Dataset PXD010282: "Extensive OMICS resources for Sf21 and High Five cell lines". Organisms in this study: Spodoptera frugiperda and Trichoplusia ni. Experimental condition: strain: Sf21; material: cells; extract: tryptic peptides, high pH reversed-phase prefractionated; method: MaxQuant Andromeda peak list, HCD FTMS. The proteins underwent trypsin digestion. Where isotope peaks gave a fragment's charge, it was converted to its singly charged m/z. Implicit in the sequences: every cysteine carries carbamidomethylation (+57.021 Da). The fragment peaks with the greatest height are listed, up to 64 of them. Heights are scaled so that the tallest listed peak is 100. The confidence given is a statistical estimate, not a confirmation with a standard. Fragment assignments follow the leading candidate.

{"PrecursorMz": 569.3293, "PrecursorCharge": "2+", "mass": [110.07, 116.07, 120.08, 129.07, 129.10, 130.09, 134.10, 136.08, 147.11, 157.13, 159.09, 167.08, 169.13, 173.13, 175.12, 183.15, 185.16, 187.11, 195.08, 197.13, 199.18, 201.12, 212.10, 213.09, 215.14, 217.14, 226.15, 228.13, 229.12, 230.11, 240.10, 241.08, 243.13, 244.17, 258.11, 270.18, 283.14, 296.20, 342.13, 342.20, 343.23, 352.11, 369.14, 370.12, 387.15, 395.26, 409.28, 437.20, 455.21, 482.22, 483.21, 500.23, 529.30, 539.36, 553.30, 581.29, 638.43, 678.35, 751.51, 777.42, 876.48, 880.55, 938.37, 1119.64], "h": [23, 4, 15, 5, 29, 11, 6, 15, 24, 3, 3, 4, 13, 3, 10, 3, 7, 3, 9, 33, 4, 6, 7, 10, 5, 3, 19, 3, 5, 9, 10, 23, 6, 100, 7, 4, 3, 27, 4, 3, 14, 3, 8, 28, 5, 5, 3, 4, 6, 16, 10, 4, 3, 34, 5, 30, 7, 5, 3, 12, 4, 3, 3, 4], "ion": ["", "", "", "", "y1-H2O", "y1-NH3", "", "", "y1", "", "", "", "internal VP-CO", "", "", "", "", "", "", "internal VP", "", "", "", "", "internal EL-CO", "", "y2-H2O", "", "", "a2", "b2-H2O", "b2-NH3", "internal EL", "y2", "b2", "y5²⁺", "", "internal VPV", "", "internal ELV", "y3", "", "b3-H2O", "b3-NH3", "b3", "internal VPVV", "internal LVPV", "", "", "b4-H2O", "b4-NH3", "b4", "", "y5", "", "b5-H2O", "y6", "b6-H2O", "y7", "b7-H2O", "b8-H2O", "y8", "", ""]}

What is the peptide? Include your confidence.
QEELVPVVPK
Confidence in the match: 99%

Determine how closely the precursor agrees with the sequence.
The m/z should be 569.3293 in theory, so the error is -0.1 ppm.

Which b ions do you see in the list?
b2, b3 and b4.